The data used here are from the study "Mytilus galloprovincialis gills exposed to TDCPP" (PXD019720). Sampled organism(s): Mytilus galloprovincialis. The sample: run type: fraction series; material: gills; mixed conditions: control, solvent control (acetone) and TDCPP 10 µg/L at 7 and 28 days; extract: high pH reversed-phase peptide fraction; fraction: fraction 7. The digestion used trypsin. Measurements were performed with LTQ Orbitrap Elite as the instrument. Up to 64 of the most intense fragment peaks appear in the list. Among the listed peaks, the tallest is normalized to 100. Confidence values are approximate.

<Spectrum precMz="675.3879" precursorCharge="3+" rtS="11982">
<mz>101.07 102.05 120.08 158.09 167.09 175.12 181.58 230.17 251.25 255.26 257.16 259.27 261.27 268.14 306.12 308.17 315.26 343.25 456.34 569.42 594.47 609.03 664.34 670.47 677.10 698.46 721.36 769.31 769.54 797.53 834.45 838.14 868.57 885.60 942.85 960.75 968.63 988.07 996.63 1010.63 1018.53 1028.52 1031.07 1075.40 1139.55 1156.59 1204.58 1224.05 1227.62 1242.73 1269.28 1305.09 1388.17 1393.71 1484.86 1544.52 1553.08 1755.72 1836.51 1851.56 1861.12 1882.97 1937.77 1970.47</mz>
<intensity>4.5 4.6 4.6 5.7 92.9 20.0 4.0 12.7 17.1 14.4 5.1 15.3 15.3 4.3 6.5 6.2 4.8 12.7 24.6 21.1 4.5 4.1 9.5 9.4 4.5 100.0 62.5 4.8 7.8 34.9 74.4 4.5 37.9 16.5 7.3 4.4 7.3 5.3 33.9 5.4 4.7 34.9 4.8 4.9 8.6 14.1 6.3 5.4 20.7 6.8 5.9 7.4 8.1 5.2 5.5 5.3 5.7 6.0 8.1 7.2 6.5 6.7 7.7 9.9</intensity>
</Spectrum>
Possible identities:
  [TMT6plex]-LILEVAQH[Carbamidomethyl]LGENFVR	90%
Modified residues: a TMT 6/10/11-plex tag on the N-terminus and carbamidomethylation on H8; Precursor mass error: +0.1 ppm; Intensity explained: 62%; Bond coverage: 11 of 14; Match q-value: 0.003; Protein match: ATP synthase subunit beta (MGAL_10B034457, A0A8B6H7T7); Protein positions: 121-135; Protein's organism: Mytilus galloprovincialis; Precursor neutral mass: 2023.142 Da; Order taken from the database: E11-V14
Peaks accounted for: [(698.46, "b4"), (834.45, "y7"), (721.36, "y6"), (868.57, "b6"), (797.53, "b5"), (1028.52, "y8"), (996.63, "b7"), (456.34, "b2"), (569.42, "b3"), (1227.62, "y10"), (175.12, "y1"), (1156.59, "y9"), (230.17, "cleaved tag"), (343.25, "b1"), (664.34, "y5"), (670.47, "a4"), (1139.55, "y9-NH3"), (769.54, "a5"), (968.63, "a7"), (308.17, "int. H[Carbamidomethyl]L"), (158.09, "y1-NH3"), (257.16, "y2-NH3"), (315.26, "a1"), (120.08, "immonium F"), (102.05, "immonium E"), (101.07, "immonium Q")]